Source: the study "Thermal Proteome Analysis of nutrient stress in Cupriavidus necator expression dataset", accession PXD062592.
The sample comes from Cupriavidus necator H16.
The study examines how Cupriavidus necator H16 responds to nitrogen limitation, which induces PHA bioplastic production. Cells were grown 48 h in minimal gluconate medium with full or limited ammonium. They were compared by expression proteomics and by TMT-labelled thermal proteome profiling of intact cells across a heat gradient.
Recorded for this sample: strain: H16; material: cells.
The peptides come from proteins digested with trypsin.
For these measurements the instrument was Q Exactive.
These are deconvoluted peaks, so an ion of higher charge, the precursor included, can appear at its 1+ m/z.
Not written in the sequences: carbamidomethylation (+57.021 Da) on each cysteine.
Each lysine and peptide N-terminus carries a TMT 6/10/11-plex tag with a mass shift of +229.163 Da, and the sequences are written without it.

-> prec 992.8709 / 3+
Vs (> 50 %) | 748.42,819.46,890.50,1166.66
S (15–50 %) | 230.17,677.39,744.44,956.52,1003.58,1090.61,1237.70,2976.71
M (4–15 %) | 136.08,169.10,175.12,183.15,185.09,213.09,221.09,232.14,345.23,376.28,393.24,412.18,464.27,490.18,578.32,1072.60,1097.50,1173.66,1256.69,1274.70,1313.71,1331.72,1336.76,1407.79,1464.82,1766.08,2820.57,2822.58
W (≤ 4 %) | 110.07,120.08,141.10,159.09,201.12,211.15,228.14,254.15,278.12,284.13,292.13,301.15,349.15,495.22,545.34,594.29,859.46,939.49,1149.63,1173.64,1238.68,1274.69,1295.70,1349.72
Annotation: 136.08 imm Y, 141.10 internal AP-CO, 169.10 internal AP, 175.12 y_1, 183.15 internal PI-CO, 185.09 internal PD-CO, 201.12 internal LS, 211.15 internal PI, 213.09 internal PD, 221.09 internal GY, 228.14 internal GAV, 230.17 intact tag, 232.14 y_2, 278.12 internal GYG, 284.13 internal PDA, 292.13 internal YGA, 301.15 internal AQT, 345.23 y_3, 349.15 internal GYGA, 393.24 b_1, 412.18 internal PDAQ, 464.27 b_2, 545.34 y_5, 578.32 b_3, 677.39 b_4, 744.44 y_7, 748.42 b_5, 819.46 b_6, 859.46 y_8, 890.50 b_7, 939.49 y_9-NH3, 956.52 y_9, 1003.58 b_8, 1072.60 b_9-H2O, 1090.61 b_9, 1149.63 y_11-NH3, 1166.66 y_11, 1173.64 b_10-H2O, 1237.70 y_12, 1274.69 b_11-H2O, 1331.72 b_12-H2O, 1336.76 y_13, 1349.72 b_12, 1407.79 y_14, 1464.82 y_15
Candidates, best first: {"YANVAAALSTTGYGAVAPIPDAQTVLGR": "99%"}
Modified residues: only the fixed ones | Chemical formula: C130[13C]4H215N34[15N]O41 | Error: -0.4 ppm | Explained intensity: 85% | Backbone bonds with an ion: 22 of 27 | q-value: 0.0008 | Protein's organism: Cupriavidus necator | Precursor neutral mass: 2975.591 Da | Order not fixed by the main ion series: T10-G12, P18-I19, A22-Q23, T24-V25